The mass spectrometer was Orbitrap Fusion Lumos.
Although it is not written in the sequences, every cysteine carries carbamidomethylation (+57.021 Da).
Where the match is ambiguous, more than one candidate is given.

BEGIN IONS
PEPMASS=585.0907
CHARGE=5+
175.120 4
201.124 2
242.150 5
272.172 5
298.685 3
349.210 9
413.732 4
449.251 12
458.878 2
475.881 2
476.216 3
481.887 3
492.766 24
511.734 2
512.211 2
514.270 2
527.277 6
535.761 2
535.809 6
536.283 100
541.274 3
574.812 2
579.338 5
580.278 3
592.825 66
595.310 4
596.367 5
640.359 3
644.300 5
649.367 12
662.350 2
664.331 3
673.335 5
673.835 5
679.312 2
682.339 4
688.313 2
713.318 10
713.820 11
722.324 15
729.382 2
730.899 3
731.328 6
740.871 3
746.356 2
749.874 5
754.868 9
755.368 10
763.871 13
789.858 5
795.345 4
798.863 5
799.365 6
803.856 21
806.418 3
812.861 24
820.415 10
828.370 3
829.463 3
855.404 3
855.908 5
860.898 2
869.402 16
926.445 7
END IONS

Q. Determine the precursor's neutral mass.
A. 2920.417 Da. Working: subtract the proton mass 1.00728 from the m/z, then multiply by 5.

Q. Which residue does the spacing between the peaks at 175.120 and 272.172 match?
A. Between the peaks lies a gap of 97.052, matching proline (P), for which the residue mass is 97.053.

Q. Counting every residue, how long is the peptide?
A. It contains 25 residues.

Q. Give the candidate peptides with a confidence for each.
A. RKS(+79.97)QEALHEQSSYILSSAETPARPR
Estimated confidence: highly likely, 90%
Next best: RKSQEALHEQS(+79.97)SYILSSAETPARPR (less likely, 5%)
These differ only in where the modification sits.

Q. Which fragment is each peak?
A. 175.120 = y1+, 272.172 = y2+, 596.367 = y5+, 298.685 = y5++, 349.210 = y6++, 413.732 = y7++, 449.251 = y8++, 492.766 = y9++, 536.283 = y10++, 592.825 = y11++, 649.367 = y12++, 730.899 = y13++, 644.300 = b10++, 458.878 = b11+++, 731.328 = b12++, 812.861 = b13++, 869.402 = b14++, 579.338 = y5-NH3+, 527.277 = y10-H2O++, 640.359 = y12-H2O++, 595.310 = b10-H3PO4++, 722.324 = b12-H2O++, 763.871 = b13-H3PO4++, 803.856 = b13-H2O++, 820.415 = b14-H3PO4++, 860.898 = b14-NH3++, 201.124 = internal LS

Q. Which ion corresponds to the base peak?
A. The ion at m/z 536.283 is y10++, corresponding to the last 10 residues (SSAETPARPR), charge 2+.

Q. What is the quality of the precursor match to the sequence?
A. m/z (calc) = 585.0911; error = -0.7 ppm.